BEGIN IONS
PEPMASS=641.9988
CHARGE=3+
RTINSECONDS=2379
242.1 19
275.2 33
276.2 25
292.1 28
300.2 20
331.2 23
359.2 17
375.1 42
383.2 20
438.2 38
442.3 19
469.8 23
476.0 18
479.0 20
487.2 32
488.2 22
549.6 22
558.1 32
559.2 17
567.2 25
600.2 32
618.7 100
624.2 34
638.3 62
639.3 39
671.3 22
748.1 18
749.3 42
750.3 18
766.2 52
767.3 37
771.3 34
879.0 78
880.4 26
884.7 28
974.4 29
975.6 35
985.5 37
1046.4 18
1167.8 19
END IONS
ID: APGGFQLSTDALQAEYKK (0.99)
Calculated monoisotopic mass: 1922.9738 Da; Cleavages seen: 9 of 17; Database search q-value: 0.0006; Species: Bacillus subtilis
Marked peaks:
| m/z | ion |
|---|---|
| 275.2 | y2 |
| 438.2 | y3 |
| 567.2 | y4 |
| 638.3 | y5 |
| 766.2 | y6 |
| 476.0 | y8++ |
| 748.1 | y13++ |
| 558.1 | b6 |
| 671.3 | b7 |
| 974.4 | b10 |
| 880.4 | b17-H2O++ |

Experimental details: Source species: Bacillus subtilis subsp. subtilis NCIB 3610 = ATCC 6051 = DSM 10. Recorded for this sample: strain: NCIB 3610; material: pellicle biofilm cells; time: 28 h. The proteins underwent trypsin digestion. Method used for fragmentation: HCD. The fragment scans are low resolution (about ±0.5 m/z).